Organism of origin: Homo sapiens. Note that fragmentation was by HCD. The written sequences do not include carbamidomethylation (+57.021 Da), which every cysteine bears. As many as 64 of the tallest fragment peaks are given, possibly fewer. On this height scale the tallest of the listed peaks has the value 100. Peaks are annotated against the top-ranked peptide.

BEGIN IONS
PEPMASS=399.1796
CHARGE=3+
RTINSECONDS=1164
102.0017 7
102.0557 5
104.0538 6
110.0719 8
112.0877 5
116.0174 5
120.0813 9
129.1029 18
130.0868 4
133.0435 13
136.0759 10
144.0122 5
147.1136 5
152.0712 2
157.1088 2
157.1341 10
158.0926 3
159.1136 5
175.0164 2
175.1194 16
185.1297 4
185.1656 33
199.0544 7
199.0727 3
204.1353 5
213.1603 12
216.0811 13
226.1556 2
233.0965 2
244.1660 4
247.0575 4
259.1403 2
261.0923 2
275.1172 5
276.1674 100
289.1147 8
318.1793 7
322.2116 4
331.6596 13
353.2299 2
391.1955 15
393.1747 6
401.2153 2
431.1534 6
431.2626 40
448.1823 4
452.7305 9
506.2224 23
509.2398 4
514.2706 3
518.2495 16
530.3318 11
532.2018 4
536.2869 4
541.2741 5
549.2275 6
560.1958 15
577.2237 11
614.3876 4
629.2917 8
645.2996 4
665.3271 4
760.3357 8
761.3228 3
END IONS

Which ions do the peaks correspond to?
102.0557 (immonium E) | 104.0538 (immonium M) | 112.0877 (immonium R-NH3) | 133.0435 (a1) | 157.1088 (y1-H2O) | 158.0926 (y1-NH3) | 175.1194 (y1) | 216.0811 (b3-NH3++) | 259.1403 (y2-NH3) | 276.1674 (y2) | 289.1147 (b4++) | 391.1955 (y3) | 393.1747 (p-H2O+++) | 431.1534 (b3-NH3) | 448.1823 (b3) | 452.7305 (y7++) | 506.2224 (y4) | 509.2398 (y8-H2O++) | 518.2495 (y8++) | 549.2275 (a4) | 560.1958 (b4-NH3) | 577.2237 (b4)

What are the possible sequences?
CMRELDDTR
Certainty: 99%

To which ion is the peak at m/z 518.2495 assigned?
m/z 518.2495 is y8++: the last 8 residues (MRELDDTR), charge 2+.